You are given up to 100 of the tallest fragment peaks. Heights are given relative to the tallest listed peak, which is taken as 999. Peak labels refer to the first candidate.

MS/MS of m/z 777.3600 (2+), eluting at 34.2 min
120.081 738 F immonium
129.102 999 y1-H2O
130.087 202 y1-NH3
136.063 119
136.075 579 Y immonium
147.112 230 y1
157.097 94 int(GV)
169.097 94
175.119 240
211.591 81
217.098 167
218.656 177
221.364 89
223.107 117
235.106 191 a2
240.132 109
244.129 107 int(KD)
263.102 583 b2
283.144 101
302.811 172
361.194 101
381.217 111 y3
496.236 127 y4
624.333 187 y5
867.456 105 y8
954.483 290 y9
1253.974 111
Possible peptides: {"FDSSYSSGVKDAYK": 0.99}
Modifications: none
Molecular formula: C69H100N16O25
Theoretical neutral mass: 1552.7046 Da
Backbone bonds with an ion: 7 of 13
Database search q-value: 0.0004
Neutral mass: 1552.705 Da
Cleavage: one end was not made by the enzyme

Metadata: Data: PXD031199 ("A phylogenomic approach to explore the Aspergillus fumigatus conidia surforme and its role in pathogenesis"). Conditions of this sample: material: conidial surface peptides (trypsin shaving); medium: potato dextrose agar. Proteolytic enzyme: trypsin. The instrument was Q Exactive HF.